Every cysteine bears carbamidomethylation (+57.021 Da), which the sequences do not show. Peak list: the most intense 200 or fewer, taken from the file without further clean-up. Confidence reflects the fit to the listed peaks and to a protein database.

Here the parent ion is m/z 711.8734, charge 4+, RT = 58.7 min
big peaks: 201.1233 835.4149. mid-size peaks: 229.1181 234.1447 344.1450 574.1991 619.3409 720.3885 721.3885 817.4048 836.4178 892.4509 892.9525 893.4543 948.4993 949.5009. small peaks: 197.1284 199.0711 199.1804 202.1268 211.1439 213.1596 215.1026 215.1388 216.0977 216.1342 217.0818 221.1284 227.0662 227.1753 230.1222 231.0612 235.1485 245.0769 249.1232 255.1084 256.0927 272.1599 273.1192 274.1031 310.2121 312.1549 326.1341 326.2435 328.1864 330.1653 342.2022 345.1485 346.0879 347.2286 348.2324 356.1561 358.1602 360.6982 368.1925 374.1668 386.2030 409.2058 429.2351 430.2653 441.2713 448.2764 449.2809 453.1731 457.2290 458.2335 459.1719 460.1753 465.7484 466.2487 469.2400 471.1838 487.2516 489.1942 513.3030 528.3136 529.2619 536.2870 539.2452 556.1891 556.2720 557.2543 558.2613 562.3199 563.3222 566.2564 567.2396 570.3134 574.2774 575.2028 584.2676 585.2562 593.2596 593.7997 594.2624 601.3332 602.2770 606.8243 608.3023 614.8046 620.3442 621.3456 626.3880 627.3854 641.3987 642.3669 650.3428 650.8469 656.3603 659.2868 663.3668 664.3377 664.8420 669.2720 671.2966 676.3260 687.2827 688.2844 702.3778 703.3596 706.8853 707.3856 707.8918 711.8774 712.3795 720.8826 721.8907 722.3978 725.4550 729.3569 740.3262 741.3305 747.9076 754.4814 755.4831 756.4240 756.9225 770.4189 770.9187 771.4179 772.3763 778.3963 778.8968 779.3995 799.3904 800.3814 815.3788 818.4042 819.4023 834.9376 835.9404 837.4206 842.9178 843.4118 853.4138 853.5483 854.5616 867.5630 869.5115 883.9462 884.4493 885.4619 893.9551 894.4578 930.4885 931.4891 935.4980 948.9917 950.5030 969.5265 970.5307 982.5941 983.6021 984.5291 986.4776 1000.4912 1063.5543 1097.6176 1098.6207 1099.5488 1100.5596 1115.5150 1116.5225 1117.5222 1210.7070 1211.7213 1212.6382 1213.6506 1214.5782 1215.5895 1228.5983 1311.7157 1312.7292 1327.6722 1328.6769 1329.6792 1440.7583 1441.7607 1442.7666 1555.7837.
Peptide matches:
* DLDDDIKGKDVLLVEDIIDTGNTLSK (firm, 99%)
Chemical formula: C122H206N30O47
Monoisotopic mass: 2843.4652 Da
Precursor error: -0.2 ppm
Backbone bonds with an ion: 22 of 25
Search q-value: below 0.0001
Protein match: Hypoxanthine phosphoribosyltransferase (hpt, B6ELF0)
Location: 84-109
Measured neutral mass: 2843.464 Da
Peak assignments:
197.1284: internal-TL-H2O
199.0711: internal-DT-H2O
199.1804: internal-LL-CO
201.1233: a2
202.1268: a2 13C
213.1596: internal-VL
215.1026: internal-DV
215.1388: internal-TL
216.0977: internal-NT
216.1342: y2-H2O
217.0818: internal-DT
227.0662: internal-ED-H2O
227.1753: internal-LL
229.1181: b2
230.1222: b2 13C
231.0612: internal-DD
234.1447: y2
235.1485: y2 13C
245.0769: internal-ED
255.1084: internal-TGN-H2O
256.0927: internal-DTG-H2O
273.1192: internal-TGN
274.1031: internal-DTG
312.1549: internal-IDT-H2O
326.1341: b3-H2O
326.2435: internal-VLL
328.1864: internal-DVL
330.1653: internal-IDT
342.2022: internal-LVE
344.1450: b3
345.1485: b3 13C
346.0879: internal-DDD
347.2286: y3
348.2324: y3 13C
358.1602: internal-EDI
360.6982: y7^2+
374.1668: internal-TGNT
386.2030: internal-GNTL
409.2058: y8-H2O^2+
430.2653: y4-H2O
441.2713: internal-DVLL
448.2764: y4
449.2809: y4 13C
457.2290: internal-LVED
458.2335: internal-LVED 13C
459.1719: b4
460.1753: b4 13C
465.7484: y9-H2O^2+
466.2487: y9-H2O^2+ 13C
556.1891: b5-H2O
562.3199: y5
563.3222: y5 13C
574.1991: b5
575.2028: b5 13C
601.3332: y6-H2O
619.3409: y6
620.3442: y6 13C
621.3456: y6 13C2
659.2868: a6
664.3377: b12^2+
664.8420: b12^2+ 13C
669.2720: b6-H2O
687.2827: b6
688.2844: b6 13C
702.3778: y7-H2O
703.3596: y7-NH3
711.8774: prec^4+
720.3885: y7
721.3885: y7 13C
722.3978: y7 13C2
770.4189: b14^2+
770.9187: b14^2+ 13C
771.4179: b14^2+ 13C2
815.3788: b7
817.4048: y8-H2O
818.4042: y8-H2O 13C
819.4023: y8-H2O 13C2
834.9376: b15^2+
835.4149: y8
836.4178: y8 13C
837.4206: y8 13C2
883.9462: b16-NH3^2+
884.4493: b16-NH3^2+ 13C
892.4509: b16^2+
892.9525: b16^2+ 13C
893.4543: b16^2+ 13C2
893.9551: b16^2+ 13C3
930.4885: y9-H2O
931.4891: y9-H2O 13C
948.4993: y9
949.5009: y9 13C
950.5030: y9 13C2
1000.4912: b9
1115.5150: b10
1116.5225: b10 13C
1117.5222: b10 13C2
1214.5782: b11
1215.5895: b11 13C
1327.6722: b12
1328.6769: b12 13C
1329.6792: b12 13C2
1440.7583: b13
1441.7607: b13 13C
1442.7666: b13 13C2

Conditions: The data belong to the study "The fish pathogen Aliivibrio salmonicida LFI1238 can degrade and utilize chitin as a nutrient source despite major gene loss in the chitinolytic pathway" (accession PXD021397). The sample was taken from Aliivibrio salmonicida LFI1238. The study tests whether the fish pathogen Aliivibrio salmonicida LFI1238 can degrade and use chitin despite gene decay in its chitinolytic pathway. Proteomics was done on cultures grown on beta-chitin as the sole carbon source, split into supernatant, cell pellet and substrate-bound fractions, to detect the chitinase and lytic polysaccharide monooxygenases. Sample details: strain: LFI1238; medium: minimal medium with 1% beta-chitin as sole carbon source; time: mid-exponential phase. Peptides were produced with trypsin as the protease. The instrument in this experiment was Q Exactive; ions were fragmented by HCD.